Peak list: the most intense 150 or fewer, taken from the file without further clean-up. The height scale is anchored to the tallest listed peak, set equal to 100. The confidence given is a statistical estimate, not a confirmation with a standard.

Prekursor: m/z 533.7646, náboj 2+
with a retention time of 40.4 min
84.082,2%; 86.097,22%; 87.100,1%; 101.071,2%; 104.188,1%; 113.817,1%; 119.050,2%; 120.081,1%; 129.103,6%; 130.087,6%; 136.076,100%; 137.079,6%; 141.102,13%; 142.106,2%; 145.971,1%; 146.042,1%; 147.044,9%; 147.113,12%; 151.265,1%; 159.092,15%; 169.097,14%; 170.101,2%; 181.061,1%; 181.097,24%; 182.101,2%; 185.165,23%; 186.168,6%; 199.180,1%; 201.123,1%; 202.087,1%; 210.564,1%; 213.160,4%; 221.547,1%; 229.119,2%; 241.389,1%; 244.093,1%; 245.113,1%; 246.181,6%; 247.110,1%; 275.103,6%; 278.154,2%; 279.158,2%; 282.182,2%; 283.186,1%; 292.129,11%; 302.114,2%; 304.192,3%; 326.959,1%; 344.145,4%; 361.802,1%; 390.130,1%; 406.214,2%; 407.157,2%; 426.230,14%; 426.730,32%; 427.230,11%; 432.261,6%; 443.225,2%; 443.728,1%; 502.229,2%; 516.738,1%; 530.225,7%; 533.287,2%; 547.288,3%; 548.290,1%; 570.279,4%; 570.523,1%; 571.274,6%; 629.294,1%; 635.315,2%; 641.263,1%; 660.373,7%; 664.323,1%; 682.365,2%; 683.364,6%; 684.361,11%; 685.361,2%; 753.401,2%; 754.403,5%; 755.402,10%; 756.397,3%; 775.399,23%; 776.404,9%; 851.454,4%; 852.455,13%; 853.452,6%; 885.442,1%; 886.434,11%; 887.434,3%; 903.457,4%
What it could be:
  YQDLDWVK - firm, 99%
Modified residues: none | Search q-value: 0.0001 | From protein: Sll0886 protein (sll0886, Q55362) | Taxon: Synechocystis sp.
Fragment ions:
m/z 147.11: y1
m/z 246.18: y2
m/z 432.26: y3
m/z 547.29: y4
m/z 660.37: y5
m/z 775.40: y6
m/z 903.46: y7
m/z 292.13: b2
m/z 407.16: b3
m/z 129.10: y1-H2O
m/z 130.09: y1-NH3
m/z 885.44: y7-H2O
m/z 886.43: y7-NH3
m/z 443.23: y7-H2O(2+)
m/z 275.10: b2-NH3
m/z 390.13: b3-NH3
m/z 502.23: b4-H2O
m/z 201.12: int. DL-CO
m/z 229.12: int. DL
m/z 244.09: int. QD
m/z 302.11: int. DW
m/z 344.15: int. DLD
m/z 530.23: int. DLDW
m/z 84.08: immonium K-NH3
m/z 86.10: immonium L/I
m/z 101.07: immonium Q
m/z 136.08: immonium Y
m/z 159.09: immonium W
m/z 87.10: immonium L/I 13C
m/z 137.08: immonium Y 13C
m/z 443.73: y7-H2O(2+) 13C
m/z 548.29: y4 13C
m/z 776.40: y6 13C
m/z 887.43: y7-NH3 13C

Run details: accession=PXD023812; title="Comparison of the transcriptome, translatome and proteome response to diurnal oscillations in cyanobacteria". The sample originates from Synechocystis sp. PCC 6803 substr. GT-I. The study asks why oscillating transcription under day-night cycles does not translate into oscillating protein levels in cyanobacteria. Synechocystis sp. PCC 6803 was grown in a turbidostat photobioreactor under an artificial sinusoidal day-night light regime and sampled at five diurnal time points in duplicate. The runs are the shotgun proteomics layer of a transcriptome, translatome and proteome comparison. Sample conditions: strain: PCC 6803 substrain GT-I; material: cells; medium: BG-11; setting: turbidostat photobioreactor, artificial day-night light regime, 7% CO2. Digestion: trypsin. Acquisition details: instrument Q Exactive HF, fragmentation HCD.